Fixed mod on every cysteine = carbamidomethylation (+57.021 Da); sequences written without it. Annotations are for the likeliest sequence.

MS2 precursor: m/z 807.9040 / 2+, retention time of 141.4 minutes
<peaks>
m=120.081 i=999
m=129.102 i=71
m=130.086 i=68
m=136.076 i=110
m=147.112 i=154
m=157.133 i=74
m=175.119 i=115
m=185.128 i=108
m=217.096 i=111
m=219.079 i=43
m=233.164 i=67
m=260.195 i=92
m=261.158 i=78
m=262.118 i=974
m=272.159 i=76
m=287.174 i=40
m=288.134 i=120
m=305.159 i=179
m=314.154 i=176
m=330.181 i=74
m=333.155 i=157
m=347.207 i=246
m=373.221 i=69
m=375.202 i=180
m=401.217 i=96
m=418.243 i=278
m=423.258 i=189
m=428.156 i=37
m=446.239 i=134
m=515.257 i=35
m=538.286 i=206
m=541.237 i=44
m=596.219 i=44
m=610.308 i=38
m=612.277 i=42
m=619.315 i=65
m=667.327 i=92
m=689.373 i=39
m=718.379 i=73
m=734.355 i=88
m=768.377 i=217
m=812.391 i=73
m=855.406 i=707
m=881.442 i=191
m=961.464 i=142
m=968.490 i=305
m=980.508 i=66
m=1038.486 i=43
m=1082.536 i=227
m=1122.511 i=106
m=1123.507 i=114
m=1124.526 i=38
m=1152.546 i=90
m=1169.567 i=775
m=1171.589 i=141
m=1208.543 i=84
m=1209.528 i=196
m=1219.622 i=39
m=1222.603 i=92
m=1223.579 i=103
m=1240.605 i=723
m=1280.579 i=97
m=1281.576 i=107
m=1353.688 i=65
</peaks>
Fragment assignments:
y1+: 147.112
y2+: 260.195
y3+: 423.258
y4+: 538.286
y5+: 667.327
y6+: 768.377
y7+: 855.406
y8+: 968.490
y9+: 1082.536
y10+: 1169.567
y11+: 1240.605
y12+: 1353.688
b3+: 262.118
b4+: 375.202
b5+: 446.239
y1-H2O+: 129.102
y1-NH3+: 130.086
y10-NH3+: 1152.546
y11-H2O+: 1222.603
y11-NH3+: 1223.579
b6-H2O+: 515.257
a4+: 347.207
a5+: 418.243
internal-LA-CO: 157.133
internal-LA: 185.128
internal-FL-CO: 233.164
internal-FL: 261.158
internal-LAS: 272.159
imm F: 120.081
imm Y: 136.076
Matches:
#1 GGFLASNLSTEDYIK | very strong
Calculated mass: 1613.7937 Da; Error: -0.2 ppm; Explained intensity: 71%; Cleavages seen: 12 of 14; Organism: Homo sapiens; Precursor neutral mass: 1613.793 Da; Residues the ladder does not order: G1-F3

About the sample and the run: Sample: Homo sapiens. Sample details: strain: K562; treatment: none (nuclear proteome); extract: nuclear extract, FASP digest; method: label-free, SAX fractionation; fraction: SAX pH 6. Peptide fragmentation: HCD.